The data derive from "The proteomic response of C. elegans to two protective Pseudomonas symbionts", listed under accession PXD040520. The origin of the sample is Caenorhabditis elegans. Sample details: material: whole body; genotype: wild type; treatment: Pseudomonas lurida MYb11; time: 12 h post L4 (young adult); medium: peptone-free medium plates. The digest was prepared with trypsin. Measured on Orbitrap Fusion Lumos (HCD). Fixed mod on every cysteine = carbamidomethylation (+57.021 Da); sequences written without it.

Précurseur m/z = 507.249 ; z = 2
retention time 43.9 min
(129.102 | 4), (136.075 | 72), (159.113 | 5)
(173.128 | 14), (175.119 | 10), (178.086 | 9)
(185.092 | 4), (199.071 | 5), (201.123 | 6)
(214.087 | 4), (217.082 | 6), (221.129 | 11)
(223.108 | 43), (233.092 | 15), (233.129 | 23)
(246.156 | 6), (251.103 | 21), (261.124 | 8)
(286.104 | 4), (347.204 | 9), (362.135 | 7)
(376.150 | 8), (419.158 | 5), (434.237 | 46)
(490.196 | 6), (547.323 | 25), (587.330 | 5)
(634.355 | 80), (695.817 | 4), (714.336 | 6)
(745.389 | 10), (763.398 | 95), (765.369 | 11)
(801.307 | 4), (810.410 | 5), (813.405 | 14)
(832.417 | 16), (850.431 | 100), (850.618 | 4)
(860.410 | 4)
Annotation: 136.075 (imm(Y)); 173.128 (internal-SL-28); 175.119 (y1); 199.071 (internal-SE-18); 201.123 (internal-SL); 217.082 (internal-SE); 223.108 (a2); 233.092 (b2-18); 246.156 (y2); 251.103 (b2); 347.204 (y3); 362.135 (b3-18); 434.237 (y4); 547.323 (y5); 634.355 (y6); 745.389 (y7-18); 763.398 (y7); 832.417 (y8-18); 850.431 (y8)
Best hit: YSESLSTAR
ID confidence: very high
Molecular formula: C42H68N12O17
Monoisotopic mass: 1012.4825 Da
Share of listed intensity explained: 80%
Cleavages seen: 8 of 8
Protein match: Intermediate filament protein ifb-1 (ifb-1, Q19289)
Location: 131-139
Taxon: Caenorhabditis elegans
Stretches of unproven order: none